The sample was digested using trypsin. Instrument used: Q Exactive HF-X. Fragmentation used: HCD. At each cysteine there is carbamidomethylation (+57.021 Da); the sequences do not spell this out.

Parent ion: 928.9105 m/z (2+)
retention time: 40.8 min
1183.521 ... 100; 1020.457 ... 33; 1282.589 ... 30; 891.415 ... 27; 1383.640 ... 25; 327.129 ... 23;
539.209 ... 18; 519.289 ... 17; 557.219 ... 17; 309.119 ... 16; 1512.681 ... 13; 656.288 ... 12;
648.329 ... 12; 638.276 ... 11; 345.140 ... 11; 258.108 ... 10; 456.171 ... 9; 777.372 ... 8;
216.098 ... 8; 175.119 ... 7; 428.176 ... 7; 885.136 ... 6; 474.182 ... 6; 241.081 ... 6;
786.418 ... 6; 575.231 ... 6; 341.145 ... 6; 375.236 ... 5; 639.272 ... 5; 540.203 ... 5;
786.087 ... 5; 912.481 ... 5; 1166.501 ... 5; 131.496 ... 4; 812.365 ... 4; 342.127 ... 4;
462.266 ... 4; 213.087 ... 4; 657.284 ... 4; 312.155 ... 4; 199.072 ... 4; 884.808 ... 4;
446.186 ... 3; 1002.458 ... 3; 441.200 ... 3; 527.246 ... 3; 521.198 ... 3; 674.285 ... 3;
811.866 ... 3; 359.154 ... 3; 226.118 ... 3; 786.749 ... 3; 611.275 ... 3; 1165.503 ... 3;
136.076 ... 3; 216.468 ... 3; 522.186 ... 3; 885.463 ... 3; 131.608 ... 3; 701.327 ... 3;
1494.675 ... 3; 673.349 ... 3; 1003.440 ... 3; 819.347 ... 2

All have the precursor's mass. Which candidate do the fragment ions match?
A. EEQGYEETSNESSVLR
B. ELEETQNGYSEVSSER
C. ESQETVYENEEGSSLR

Selected: C, ESQETVYENEEGSSLR. Matched b and y ions: 1 for A, 1 for B and 15 for C.

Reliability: 0.99
Peak annotations: 136.076 -> imm Y, 175.119 -> y1, 199.072 -> b2-H2O, 216.098 -> internal SQ, 258.108 -> internal QE, 327.129 -> b3-H2O, 341.145 -> internal QET-H2O, 345.140 -> b3, 359.154 -> internal QET, 375.236 -> y3, 446.186 -> a4, 456.171 -> b4-H2O, 462.266 -> y4, 474.182 -> b4, 519.289 -> y5, 557.219 -> b5-H2O, 575.231 -> b5, 648.329 -> y6, 656.288 -> b6-H2O, 777.372 -> y7, 811.866 -> y14-H2O 2+, 812.365 -> y14-NH3 2+, 819.347 -> b7-H2O, 891.415 -> y8, 1003.440 -> y9-NH3, 1020.457 -> y9, 1165.503 -> y10-H2O, 1166.501 -> y10-NH3, 1183.521 -> y10, 1282.589 -> y11, 1383.640 -> y12, 1494.675 -> y13-H2O, 1512.681 -> y13